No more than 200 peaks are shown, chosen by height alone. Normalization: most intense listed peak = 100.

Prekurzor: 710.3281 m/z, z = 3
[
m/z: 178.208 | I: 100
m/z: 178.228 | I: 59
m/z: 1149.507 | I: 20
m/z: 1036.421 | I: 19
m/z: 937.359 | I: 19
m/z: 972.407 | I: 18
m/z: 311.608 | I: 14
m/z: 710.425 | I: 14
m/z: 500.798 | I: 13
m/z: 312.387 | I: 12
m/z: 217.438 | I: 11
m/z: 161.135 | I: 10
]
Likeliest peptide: WFYSPWLLVEC(+57.02)YM(+15.99)YR
Probability: 60%
Measured neutral mass: 2127.962 Da
Marked peaks: 937.359 [y6], 1036.421 [y7], 1149.507 [y8]

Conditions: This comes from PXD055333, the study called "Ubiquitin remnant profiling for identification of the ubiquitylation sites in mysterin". The biological source of the sample is Homo sapiens. Experimental condition: strain: HEK293T; material: cells; genotype: mysterin RING finger mutant (H4014N) overexpression; extract: K-ε-GG ubiquitin remnant peptide enrichment. Enzyme: trypsin. These are HCD spectra acquired on Orbitrap Fusion Lumos.